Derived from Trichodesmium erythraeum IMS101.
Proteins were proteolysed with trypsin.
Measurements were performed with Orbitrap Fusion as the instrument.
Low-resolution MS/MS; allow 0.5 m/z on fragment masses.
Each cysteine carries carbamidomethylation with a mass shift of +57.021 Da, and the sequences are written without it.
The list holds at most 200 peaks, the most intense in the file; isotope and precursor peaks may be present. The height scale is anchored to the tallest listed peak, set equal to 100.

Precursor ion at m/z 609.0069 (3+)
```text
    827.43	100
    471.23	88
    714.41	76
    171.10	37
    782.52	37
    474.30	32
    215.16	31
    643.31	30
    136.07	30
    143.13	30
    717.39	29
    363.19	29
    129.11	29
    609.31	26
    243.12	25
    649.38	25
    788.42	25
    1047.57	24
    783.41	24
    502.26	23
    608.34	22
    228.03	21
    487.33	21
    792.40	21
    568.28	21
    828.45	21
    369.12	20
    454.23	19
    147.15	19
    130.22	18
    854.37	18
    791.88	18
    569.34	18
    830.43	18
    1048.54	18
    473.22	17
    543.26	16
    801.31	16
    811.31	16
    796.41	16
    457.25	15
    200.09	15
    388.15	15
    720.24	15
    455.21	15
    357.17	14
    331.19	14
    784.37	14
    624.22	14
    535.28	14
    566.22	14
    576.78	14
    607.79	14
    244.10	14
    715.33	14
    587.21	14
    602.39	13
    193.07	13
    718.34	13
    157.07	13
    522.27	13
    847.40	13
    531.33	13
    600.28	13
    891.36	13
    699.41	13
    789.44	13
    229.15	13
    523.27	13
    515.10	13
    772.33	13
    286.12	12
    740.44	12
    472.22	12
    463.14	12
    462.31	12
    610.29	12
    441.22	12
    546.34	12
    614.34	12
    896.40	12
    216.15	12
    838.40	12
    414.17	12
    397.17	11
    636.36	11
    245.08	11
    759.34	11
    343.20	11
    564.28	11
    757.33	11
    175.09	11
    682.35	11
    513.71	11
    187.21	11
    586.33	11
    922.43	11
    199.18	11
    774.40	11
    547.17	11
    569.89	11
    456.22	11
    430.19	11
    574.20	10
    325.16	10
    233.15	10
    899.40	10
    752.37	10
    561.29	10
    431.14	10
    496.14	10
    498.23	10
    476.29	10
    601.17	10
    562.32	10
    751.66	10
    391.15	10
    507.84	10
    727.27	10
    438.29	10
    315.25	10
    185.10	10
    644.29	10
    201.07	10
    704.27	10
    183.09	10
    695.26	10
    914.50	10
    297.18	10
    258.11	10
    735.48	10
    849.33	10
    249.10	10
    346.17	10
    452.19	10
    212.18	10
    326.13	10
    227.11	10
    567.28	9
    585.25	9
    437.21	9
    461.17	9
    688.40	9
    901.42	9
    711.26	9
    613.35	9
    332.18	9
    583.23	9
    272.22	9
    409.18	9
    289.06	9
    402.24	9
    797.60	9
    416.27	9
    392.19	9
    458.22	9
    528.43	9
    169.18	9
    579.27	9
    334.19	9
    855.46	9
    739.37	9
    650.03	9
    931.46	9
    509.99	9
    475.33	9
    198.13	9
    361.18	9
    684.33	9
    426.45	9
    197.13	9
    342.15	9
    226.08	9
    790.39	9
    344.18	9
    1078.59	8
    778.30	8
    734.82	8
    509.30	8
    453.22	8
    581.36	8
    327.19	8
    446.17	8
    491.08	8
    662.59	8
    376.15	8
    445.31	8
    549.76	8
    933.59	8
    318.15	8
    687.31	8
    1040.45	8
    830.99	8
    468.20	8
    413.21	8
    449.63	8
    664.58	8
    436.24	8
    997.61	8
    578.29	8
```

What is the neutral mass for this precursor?
1823.999 Da. Working: subtract the proton mass 1.00728 from the m/z, then multiply by 3.

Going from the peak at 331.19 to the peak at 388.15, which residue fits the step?
Gap of 56.96 observed, consistent with residue mass 57.02 for glycine (G).

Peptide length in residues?
The peptide is 19 residues long.

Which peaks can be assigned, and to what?
147.15 [y1], 215.16 [a2], 331.19 [y3], 388.15 [y4], 471.23 [y15 3+], 487.33 [y5], 586.33 [y6], 782.52 [y8], 997.61 [y10]

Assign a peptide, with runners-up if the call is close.
LEGDLAGGDSKPVVVGALK
Chance of being right: 99%
Alternatives: none in contention

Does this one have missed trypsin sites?
Zero.

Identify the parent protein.
D-3-phosphoglycerate dehydrogenase (Tery_4196, Q10X24), residues 354 to 372.

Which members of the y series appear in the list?
y1, y3, y4, y5, y6, y8, y10 and y15.